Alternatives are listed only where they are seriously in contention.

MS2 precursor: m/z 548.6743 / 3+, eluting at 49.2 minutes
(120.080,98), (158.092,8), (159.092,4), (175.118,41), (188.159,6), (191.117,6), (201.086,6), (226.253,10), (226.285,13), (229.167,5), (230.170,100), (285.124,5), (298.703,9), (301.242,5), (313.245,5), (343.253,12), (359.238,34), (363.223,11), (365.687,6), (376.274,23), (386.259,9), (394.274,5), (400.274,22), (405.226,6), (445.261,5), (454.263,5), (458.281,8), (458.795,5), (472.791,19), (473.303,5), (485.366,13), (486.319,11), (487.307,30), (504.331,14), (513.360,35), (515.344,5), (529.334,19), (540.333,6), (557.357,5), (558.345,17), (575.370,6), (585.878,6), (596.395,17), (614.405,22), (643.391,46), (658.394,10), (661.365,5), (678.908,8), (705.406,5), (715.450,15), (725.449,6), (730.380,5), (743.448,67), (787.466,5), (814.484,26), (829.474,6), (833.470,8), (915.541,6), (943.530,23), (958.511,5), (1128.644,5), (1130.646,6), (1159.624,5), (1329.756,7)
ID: (+229.16)-VK(+229.16)EEIIDAIR (0.99)
Monoisotopic mass: 1643.0024 Da
Precursor mass error: -0.8 ppm
Share of listed intensity explained: 32%
Backbone bonds with an ion: 9 of 9
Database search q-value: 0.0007
Protein: Ena/VASP-like protein (EVL, Q9UI08)
Precursor neutral mass: 1643.001 Da
Assigned peaks: 230.17 = cleaved tag, 643.39 = b7^2+, 175.12 = y1, 359.24 = y3, 529.33 = b5^2+, 472.79 = b4^2+, 658.39 = y9^2+, 158.09 = y1-NH3, 678.91 = b8^2+, 585.88 = b6^2+, 829.47 = y7, 958.51 = y8, 301.24 = a1

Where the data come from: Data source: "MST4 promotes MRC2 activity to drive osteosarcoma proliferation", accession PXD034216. The sample derives from Homo sapiens. Sample details: strain: SaOS-2; material: osteosarcoma cells; tmt mix: MST4 overexpression and empty vector control, three replicates each. The proteins underwent trypsin digestion. Mass spectrometer Orbitrap Fusion, fragmentation HCD.